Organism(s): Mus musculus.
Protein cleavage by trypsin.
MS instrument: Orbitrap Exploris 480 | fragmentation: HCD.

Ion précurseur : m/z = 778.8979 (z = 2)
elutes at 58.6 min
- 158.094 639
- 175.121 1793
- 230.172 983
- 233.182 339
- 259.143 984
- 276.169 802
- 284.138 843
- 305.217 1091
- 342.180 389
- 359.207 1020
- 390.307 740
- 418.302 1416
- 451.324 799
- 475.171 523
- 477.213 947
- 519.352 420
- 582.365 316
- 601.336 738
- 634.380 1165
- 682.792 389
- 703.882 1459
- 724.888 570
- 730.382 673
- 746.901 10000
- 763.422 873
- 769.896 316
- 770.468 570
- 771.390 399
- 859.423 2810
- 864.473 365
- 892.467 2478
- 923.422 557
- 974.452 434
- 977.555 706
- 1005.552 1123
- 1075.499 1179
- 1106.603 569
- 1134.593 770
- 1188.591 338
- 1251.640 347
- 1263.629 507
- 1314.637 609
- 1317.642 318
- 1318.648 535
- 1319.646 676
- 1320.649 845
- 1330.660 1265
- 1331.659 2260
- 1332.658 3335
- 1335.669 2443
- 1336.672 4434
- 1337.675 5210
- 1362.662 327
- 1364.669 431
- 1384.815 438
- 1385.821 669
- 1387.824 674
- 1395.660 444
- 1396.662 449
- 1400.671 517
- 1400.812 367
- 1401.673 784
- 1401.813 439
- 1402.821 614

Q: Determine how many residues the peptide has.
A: 10 residues in total.

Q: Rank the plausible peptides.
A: (+304.21)-LTDEEIEM(+15.99)TR, probability 0.99

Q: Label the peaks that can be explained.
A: y1-NH3 158.094, y1 175.121, y2-NH3 259.143, y2 276.169, intact tag 305.217, y3-CH4SO 359.207, a1 390.307, b1 418.302, int. TDEE 475.171, b2 519.352, y5-CH4SO 601.336, b3 634.380, y6-CH4SO 730.382, precursor-CH4SO^2 746.901, b4 763.422, precursor-H2O^2 769.896, y7-CH4SO 859.423, a5 864.473, b5 892.467, y7 923.422, y8-CH4SO 974.452, a6 977.555, b6 1005.552, y9-CH4SO 1075.499, a7 1106.603, b7 1134.593, b8-H2O 1263.629, b9-H2O 1364.669

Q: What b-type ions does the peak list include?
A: b1, b2, b3, b4, b5, b6 and b7.

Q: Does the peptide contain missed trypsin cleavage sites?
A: The peptide contains none.

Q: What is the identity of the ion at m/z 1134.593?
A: Ion: b7. m/z: 1134.593. Corresponds to the first 7 residues (LTDEEIE), charge 1+.

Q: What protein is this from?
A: Mitochondrial-processing peptidase subunit alpha (Pmpca, Q9DC61), residues 175 to 184.